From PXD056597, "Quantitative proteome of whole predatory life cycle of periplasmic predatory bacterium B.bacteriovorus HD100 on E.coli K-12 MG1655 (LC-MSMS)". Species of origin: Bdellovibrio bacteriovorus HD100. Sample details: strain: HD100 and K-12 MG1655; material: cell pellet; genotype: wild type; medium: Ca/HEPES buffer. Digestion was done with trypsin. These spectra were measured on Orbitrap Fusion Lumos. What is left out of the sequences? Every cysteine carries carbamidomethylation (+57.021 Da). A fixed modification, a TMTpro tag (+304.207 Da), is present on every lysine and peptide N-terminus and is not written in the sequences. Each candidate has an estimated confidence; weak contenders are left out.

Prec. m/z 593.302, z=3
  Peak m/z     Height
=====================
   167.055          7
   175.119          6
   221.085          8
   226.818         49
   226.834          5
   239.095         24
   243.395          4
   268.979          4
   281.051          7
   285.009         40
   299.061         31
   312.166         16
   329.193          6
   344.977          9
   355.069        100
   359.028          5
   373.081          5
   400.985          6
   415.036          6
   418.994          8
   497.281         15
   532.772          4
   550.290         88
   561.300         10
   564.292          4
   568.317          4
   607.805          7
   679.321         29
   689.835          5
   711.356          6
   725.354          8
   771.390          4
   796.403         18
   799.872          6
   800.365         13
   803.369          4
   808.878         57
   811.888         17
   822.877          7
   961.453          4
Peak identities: y1 +R = 175.119; y3 +PG = 329.193; y5 +PA = 497.281; y6 +A = 568.317; y9 +GGN = 796.403; y11^2 +FR = 550.290; y12^2 +D = 607.805; b3 +GSD = 564.292; b4 +D = 679.321; b11^2 = 689.835; b12^2 +A = 725.354; y3-17 = 312.166
Interpretation: GSDDFRGGNAPAPGR 0.99
Molecular formula: C68[13C]7H117N23[15N]2O25; Theoretical neutral mass: 1776.8828 Da; Share of listed intensity explained: 31%; Bonds covered: 8 of 14; From protein: Putative secreted nuclease (Bd3507, Q6MHN3); Position in protein: 121-135; Measured neutral mass: 1776.884 Da; Order not fixed by the main ion series: G1-D3, F5-R6, G7-N9, P13-G14